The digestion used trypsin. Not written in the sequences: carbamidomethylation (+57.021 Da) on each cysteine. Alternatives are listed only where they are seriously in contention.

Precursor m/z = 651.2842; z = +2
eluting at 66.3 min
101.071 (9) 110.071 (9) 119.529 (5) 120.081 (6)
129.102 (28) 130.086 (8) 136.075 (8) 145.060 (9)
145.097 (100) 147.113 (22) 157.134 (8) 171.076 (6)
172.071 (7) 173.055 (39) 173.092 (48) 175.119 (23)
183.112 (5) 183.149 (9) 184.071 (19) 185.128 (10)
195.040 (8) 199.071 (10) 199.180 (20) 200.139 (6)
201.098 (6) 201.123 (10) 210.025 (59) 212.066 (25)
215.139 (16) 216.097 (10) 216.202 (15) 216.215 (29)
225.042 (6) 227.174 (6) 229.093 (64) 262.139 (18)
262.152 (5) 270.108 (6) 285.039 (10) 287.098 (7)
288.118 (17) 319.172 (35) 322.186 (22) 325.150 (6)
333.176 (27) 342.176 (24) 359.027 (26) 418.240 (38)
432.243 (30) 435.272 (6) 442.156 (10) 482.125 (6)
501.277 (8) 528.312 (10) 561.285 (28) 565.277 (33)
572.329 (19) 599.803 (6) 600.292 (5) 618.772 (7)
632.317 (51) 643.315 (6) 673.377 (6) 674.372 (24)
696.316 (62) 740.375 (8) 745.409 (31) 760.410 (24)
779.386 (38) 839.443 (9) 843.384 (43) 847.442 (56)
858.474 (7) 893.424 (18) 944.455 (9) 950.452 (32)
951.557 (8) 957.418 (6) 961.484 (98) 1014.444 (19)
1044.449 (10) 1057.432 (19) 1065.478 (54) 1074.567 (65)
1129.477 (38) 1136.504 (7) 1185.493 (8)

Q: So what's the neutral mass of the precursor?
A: It comes to 1300.554 Da, via (m/z − 1.00728) × 2.

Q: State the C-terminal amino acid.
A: R, arginine.

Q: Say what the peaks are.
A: 175.119 is y1 +R | 262.152 is y2 +S | 319.172 is y3 +G | 418.240 is y4 +V | 565.277 is y5 +M[+15.9949] | 696.316 is y6 +M | 843.384 is y7 +F | 957.418 is y8 +N | 1014.444 is y9 +G | 1129.477 is y10 +D | 173.092 is b2 +TA | 288.118 is b3 +D | 501.277 is y5-CH4SO | 632.317 is y6-CH4SO | 779.386 is y7-CH4SO | 893.424 is y8-CH4SO | 950.452 is y9-CH4SO | 1065.478 is y10-CH4SO | 270.108 is b3-H2O | 442.156 is b5-NH3 | 145.097 is a2 | 287.098 is internal DGN | 120.081 is Imm-F

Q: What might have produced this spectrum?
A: TADGNFMM[+15.9949]VGSR 0.95

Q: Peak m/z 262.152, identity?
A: The annotation at m/z 262.152 is y2, which stands for the last 2 residues (SR), charge 1+.

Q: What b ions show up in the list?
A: b2 and b3.

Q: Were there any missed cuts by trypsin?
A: No site was missed.